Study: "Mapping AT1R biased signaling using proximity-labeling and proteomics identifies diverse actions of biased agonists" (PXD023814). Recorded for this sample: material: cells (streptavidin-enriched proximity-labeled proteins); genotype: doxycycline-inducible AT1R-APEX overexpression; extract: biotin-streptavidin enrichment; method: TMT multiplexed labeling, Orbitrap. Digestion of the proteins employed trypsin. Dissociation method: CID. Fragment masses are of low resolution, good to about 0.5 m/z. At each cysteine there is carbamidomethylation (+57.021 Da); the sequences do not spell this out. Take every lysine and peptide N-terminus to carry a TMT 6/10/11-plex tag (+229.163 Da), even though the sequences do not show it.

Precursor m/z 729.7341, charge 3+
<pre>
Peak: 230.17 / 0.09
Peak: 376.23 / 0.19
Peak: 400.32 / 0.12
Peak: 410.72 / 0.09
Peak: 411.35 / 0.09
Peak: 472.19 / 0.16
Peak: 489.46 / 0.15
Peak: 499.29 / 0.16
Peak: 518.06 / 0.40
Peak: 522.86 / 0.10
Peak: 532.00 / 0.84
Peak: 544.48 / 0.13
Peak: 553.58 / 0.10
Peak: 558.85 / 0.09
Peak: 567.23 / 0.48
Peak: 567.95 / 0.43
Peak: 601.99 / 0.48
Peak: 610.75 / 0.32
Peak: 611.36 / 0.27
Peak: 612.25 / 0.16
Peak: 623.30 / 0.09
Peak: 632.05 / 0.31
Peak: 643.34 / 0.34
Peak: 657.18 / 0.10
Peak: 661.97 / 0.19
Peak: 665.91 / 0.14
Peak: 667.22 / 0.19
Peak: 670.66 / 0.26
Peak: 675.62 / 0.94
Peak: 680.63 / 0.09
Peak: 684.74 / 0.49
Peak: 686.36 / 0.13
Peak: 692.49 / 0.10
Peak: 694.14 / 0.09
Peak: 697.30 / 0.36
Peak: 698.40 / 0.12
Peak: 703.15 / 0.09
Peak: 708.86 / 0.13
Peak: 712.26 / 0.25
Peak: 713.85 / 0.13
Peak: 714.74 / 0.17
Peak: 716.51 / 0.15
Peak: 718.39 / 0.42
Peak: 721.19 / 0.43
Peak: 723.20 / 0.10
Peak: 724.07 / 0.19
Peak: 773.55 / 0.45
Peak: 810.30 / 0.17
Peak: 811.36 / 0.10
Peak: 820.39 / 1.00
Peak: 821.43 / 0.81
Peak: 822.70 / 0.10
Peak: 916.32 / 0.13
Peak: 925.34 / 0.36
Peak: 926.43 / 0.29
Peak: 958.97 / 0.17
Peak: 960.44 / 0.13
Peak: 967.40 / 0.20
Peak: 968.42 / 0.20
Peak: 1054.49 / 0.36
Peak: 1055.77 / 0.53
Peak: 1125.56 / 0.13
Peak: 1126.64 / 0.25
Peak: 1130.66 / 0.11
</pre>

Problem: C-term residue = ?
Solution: Arginine (R).

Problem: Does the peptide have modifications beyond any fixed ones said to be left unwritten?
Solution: No, nothing to report.

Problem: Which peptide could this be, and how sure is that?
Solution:
  QNPQIDHASFPPQLLPR, 99%

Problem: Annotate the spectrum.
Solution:
  410.72 y7^2
  472.19 b2
  532.00 b7^2
  567.23 b8^2
  610.75 b9^2 or y16^3
  632.05 y11^2
  684.74 b10^2
  697.30 b4
  698.40 b4+i
  723.20 y6
  810.30 b5
  811.36 b5+i
  820.39 y7
  925.34 b6
  958.97 b15^2
  967.40 y8
  1054.49 y9
  1125.56 y10

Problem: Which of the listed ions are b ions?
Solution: b2, b4, b5, b6, b7, b8, b10 and b15.